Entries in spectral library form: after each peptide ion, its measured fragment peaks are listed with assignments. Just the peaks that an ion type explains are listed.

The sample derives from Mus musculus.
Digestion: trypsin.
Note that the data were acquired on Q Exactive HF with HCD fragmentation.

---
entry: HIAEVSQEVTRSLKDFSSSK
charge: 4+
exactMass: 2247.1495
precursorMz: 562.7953
peak_mz: [101.072, 102.055, 110.072, 120.081, 129.102, 130.087, 147.113, 159.113, 173.129, 187.107, 201.087, 201.123, 223.155, 234.145, 251.150, 408.209, 451.230, 550.299, 555.277, 558.291, 619.324, 628.335, 637.329, 670.303, 677.875, 733.383, 733.884, 742.391, 797.412, 797.913, 806.420, 849.933]
h: [37, 36, 100, 95, 96, 52, 93, 23, 15, 15, 16, 21, 53, 22, 52, 15, 74, 61, 34, 17, 26, 23, 16, 31, 56, 16, 18, 79, 15, 28, 27, 37]
ann: ["imm. Q", "imm. E", "imm. H", "imm. F", "y1-H2O", "y1-NH3", "y1", "int VS-CO", "int VT-CO", "int VS", "int AE", "int VT", "a2", "y2", "b2", "y4", "b4", "b5", "y5", "precursor-H2O++++", "b6-H2O", "y11++", "b6", "y6", "y12++", "y13-H2O++", "y13-NH3++", "y13++", "y14-H2O++", "y14-NH3++", "y14++", "y15++"]
How sure: very strong, 99%